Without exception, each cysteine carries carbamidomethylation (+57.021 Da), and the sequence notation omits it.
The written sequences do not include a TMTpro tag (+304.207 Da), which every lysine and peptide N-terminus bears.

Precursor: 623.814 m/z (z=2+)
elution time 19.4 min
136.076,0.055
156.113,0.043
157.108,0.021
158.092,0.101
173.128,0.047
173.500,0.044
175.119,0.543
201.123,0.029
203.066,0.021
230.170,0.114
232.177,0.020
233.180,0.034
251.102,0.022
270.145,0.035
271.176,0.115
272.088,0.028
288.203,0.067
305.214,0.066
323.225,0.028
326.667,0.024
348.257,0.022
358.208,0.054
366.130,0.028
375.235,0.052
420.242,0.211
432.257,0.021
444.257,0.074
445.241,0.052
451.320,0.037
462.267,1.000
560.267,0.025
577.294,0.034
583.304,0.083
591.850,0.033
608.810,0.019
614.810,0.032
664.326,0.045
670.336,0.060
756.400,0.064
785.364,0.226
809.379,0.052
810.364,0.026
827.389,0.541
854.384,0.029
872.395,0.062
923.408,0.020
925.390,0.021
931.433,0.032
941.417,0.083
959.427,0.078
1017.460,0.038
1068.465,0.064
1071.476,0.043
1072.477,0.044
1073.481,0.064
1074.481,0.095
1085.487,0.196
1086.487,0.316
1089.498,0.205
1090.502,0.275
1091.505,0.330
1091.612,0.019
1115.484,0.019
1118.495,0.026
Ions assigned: {"y1 +R": 175.119, "y2 +L": 288.203, "y3 +S": 375.235, "y4 +S": 462.267, "y5 +D": 577.294, "y6 +S": 664.326, "y7 +Y": 827.389, "b1 +D": 420.242, "b2 +Y": 583.304, "b3 +S": 670.336, "b4 +D": 785.364, "b5 +S": 872.395, "b6 +S": 959.427, "y1-H2O": 157.108, "y1-NH3": 158.092, "y2-NH3": 271.176, "y3-NH3": 358.208, "y4-H2O": 444.257, "y4-NH3": 445.241, "y5-NH3": 560.267, "y7-H2O": 809.379, "y7-NH3": 810.364, "b5-H2O": 854.384, "b6-H2O": 941.417, "a6": 931.433, "prec-H2O++": 614.810, "int(SL-CO)": 173.128, "int(SL)": 201.123, "int(SD)": 203.066, "int(YS)": 251.102, "int(YSD)": 366.130, "imm. Y": 136.076, "tag ion": 305.214}
Top candidate: DYSDSSLR (prob. 99%)
Modifications: only the fixed ones | Monoisotopic mass: 1245.6162 Da | Intensity explained: 63% | From protein: Tankyrase 1 binding protein 1 (Tnks1bp1, D3ZF26) | Residues: 948-955 | Precursor neutral mass: 1245.613 Da

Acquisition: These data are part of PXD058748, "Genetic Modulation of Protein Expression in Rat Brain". Material from Rattus norvegicus was analysed. Conditions of this sample: material: whole brain. Enzyme: trypsin. Fragmentation: HCD; instrument: Orbitrap Fusion.